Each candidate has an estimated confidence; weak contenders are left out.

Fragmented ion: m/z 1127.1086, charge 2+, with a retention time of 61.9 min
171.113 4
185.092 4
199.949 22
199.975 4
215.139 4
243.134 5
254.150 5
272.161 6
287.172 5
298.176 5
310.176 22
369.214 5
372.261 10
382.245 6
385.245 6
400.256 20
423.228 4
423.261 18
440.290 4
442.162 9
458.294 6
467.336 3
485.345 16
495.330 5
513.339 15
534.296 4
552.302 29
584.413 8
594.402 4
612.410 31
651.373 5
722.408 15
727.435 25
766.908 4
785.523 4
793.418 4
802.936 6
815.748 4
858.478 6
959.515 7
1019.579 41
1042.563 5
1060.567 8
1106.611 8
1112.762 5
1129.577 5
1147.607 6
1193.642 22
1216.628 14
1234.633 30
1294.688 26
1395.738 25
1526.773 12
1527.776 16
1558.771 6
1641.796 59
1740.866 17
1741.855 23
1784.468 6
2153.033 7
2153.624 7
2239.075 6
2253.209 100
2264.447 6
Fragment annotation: 2253.21: parent | 1641.80: y15 | 1019.58: y9 | 612.41: b6 | 1234.63: b12 | 552.30: y4 | 1294.69: y12 | 1395.74: y13 | 727.44: b7 | 1741.86: y16 iso1 | 1193.64: y11 | 310.18: y2 | 400.26: b4 | 423.26: y3 | 1740.87: y16 | 1527.78: y14 iso1 | 485.35: a5 | 513.34: b5 | 722.41: y6 | 1216.63: b12-H2O | 1526.77: y14 | 372.26: a4 | 1060.57: b10 | 1106.61: y10 | 584.41: a6 | 959.52: b9 | 382.25: b4-H2O | 858.48: b8 | 385.25: int(GTIL) | 272.16: int(GTI) | 1147.61: b11 | 651.37: y5 | 495.33: b5-H2O | 254.15: int(GTI-H2O) | 1042.56: b10-H2O | 369.21: int(PSLA) | 287.17: b3 | 243.13: int(EL) | 298.18: int(PSL) | 185.09: int(SP) | 793.42: b16-NH3++ | 594.40: b6-H2O | 534.30: y4-H2O | 171.11: int(AV) | 215.14: int(TI)
Peptide call: KGTILVDMTTSSPSLAVELYK 0.99
Formula: C100H169N23O33S; Monoisotopic mass: 2252.1974 Da; Protein match: NAD(P)-dependent oxidoreductase (ykwC, A0A0B7GUF0); Location: 91-111; Observed mass: 2252.203 Da; Residues the ladder does not order: K1-T3, P13-L15, Y20-K21

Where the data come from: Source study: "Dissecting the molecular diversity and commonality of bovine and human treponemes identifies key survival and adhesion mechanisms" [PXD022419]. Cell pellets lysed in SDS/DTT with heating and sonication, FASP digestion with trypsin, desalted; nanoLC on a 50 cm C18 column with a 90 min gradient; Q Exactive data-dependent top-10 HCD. Sample conditions: organism: Treponema phagedenis; material: cell pellet. Proteolysis was carried out with trypsin. The experiment used Q Exactive as its mass spectrometer.